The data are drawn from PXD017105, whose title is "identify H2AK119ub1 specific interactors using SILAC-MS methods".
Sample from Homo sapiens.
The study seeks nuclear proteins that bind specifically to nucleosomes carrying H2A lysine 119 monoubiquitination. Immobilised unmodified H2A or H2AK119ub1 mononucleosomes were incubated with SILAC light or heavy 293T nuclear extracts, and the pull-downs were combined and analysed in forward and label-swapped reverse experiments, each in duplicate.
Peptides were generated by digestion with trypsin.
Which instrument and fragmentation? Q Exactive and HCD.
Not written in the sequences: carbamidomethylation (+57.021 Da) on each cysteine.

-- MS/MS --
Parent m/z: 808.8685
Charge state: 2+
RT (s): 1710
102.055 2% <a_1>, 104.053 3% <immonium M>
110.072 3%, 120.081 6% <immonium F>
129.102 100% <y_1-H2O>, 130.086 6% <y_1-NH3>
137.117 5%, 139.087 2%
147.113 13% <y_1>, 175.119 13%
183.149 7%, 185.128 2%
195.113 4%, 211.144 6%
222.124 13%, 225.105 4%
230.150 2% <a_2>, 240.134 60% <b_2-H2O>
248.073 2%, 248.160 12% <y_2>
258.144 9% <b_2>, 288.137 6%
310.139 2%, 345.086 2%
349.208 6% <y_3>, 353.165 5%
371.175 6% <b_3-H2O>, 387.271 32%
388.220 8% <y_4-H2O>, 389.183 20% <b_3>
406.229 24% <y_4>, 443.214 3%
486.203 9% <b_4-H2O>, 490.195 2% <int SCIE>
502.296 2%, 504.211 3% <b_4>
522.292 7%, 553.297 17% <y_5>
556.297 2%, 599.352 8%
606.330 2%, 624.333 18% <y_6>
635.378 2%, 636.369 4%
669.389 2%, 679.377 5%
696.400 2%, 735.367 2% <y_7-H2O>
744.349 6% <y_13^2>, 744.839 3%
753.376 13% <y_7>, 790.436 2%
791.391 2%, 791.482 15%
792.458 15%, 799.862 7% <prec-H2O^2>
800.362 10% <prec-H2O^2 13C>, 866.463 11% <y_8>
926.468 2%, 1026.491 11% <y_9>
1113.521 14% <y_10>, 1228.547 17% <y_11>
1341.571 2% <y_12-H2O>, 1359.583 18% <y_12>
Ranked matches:
- EKMDSCIEAFGTTK, confident, 99%
Mods: only the fixed ones
Calculated mass: 1615.7222 Da
Precursor mass error: +0.2 ppm
Explained intensity: 70%
From protein: DNA-directed RNA polymerase I subunit RPA49 (POLR1E, Q9GZS1)
Neutral mass: 1615.722 Da